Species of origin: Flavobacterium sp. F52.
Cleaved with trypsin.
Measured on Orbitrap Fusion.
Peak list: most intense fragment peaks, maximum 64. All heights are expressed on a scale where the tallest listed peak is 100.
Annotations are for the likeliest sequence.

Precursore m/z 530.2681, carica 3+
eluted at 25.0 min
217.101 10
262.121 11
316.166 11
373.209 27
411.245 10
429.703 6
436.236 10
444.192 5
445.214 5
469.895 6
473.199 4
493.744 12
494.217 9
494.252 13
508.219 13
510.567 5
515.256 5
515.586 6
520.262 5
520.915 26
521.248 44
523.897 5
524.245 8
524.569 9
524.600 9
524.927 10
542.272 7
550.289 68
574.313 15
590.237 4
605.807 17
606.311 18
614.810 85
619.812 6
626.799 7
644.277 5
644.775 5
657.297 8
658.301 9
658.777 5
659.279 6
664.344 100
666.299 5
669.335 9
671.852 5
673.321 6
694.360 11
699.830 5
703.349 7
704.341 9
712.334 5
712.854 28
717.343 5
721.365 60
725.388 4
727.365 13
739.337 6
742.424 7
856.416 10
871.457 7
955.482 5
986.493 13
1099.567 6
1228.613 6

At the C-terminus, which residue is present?
Lysine (K)

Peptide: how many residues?
13 amino acid residues.

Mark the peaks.
373.209 y3 +PEK, 742.424 y6 +NRV, 871.457 y7 +E, 436.236 y7(2+), 986.493 y8 +D, 493.744 y8(2+), 1099.567 y9 +L, 550.289 y9(2+), 1228.613 y10 +E, 614.810 y10(2+), 664.344 y11(2+) +V, 721.365 y12(2+) +N, 262.121 b2 +FN, 725.388 y6-NH3, 605.807 y10-H2O(2+), 473.199 b4-NH3, 712.854 b12-H2O(2+), 524.600 parent-NH3(3+), 606.311 y10-H2O(2+)+i

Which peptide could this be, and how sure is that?
FNVELDENRVPEK
Posterior probability: 99%

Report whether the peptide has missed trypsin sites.
1; cleavage was missed after R9.